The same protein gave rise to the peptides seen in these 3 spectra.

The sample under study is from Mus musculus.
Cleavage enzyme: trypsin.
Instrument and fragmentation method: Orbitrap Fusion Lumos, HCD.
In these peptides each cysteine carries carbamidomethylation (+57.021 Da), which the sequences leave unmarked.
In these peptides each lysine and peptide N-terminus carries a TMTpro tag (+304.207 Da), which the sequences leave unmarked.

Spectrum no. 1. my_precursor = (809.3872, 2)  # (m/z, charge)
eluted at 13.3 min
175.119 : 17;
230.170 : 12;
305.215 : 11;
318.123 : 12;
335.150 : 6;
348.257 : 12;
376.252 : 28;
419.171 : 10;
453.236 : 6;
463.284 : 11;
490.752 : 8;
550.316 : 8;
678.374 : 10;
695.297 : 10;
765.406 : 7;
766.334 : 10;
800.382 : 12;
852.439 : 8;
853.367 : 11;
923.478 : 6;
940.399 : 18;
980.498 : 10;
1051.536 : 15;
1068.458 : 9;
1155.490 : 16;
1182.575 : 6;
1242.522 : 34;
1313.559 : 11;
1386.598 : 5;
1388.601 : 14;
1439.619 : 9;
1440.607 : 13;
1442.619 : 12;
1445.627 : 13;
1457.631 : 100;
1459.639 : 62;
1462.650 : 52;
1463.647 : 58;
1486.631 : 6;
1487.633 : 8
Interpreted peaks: 175.119 = y1; 335.150 = y2; 695.297 = y6; 766.334 = y7; 853.367 = y8; 940.399 = y9; 1068.458 = y10; 1155.490 = y11; 1242.522 = y12; 376.252 = b1; 463.284 = b2; 550.316 = b3; 678.374 = b4; 765.406 = b5; 852.439 = b6; 923.478 = b7; 980.498 = b8; 1051.536 = b9; 1182.575 = b10; 318.123 = y2-NH3; 419.171 = y3-NH3; 348.257 = a1; 800.382 = precursor-H2O++; 305.215 = cleaved tag
Call: ASSQSSAGAMTCR
Confidence: confident, 99%

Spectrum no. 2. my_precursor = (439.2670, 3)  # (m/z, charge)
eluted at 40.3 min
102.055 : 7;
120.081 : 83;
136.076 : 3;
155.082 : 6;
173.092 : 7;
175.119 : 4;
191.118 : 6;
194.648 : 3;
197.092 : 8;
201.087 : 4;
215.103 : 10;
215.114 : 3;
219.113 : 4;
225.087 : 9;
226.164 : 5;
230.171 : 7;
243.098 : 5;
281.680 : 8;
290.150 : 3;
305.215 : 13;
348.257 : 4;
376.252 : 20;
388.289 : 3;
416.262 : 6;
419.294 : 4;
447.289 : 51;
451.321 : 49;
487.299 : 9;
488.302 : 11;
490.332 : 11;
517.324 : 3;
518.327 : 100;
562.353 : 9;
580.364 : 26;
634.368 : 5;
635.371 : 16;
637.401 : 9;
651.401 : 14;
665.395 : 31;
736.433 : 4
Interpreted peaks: 451.321 = y1; 226.164 = y1++; 580.364 = y2; 651.401 = y3; 376.252 = b1; 447.289 = b2; 518.327 = b3; 665.395 = b4; 736.433 = b5; 562.353 = y2-H2O; 281.680 = y2-H2O++; 634.368 = y3-NH3; 348.257 = a1; 419.294 = a2; 490.332 = a3; 637.401 = a4; 173.092 = int AE-CO; 191.118 = int AF-CO; 201.087 = int AE; 219.113 = int AF; 290.150 = int AAF; 102.055 = Imm-E; 120.081 = Imm-F; 305.215 = cleaved tag
Call: AAAFAEK
Confidence: confident, 99%

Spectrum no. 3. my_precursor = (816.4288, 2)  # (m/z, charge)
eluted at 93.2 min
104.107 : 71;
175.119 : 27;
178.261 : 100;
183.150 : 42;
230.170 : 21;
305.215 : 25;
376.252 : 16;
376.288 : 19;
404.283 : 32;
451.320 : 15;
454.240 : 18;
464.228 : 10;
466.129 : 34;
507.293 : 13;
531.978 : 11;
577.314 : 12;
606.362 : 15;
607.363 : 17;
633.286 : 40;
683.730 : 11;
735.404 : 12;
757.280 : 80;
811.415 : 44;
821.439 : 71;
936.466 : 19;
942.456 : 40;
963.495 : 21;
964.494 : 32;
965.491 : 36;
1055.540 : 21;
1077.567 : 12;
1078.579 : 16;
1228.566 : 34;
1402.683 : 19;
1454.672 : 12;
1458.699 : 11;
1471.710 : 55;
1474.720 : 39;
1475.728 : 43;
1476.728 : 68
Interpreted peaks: 175.119 = y1; 464.228 = y4; 577.314 = y5; 821.439 = y7; 936.466 = y8; 1228.566 = y10; 404.283 = b1; 811.415 = b4; 942.456 = b5; 1055.540 = b6; 376.288 = a1; 305.215 = cleaved tag
Call: VYEDMILAMSR
Confidence: confident, 99%

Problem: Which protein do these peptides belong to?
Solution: Myomesin 2 (Myom2, Q14BI5).

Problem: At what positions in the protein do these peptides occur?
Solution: ASSQSSAGAMTCR (57-69), VYEDMILAMSR (1219-1229), AAAFAEK (1335-1341).

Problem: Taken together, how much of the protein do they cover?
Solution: The covered part amounts to 31 of 1463 residues (2%).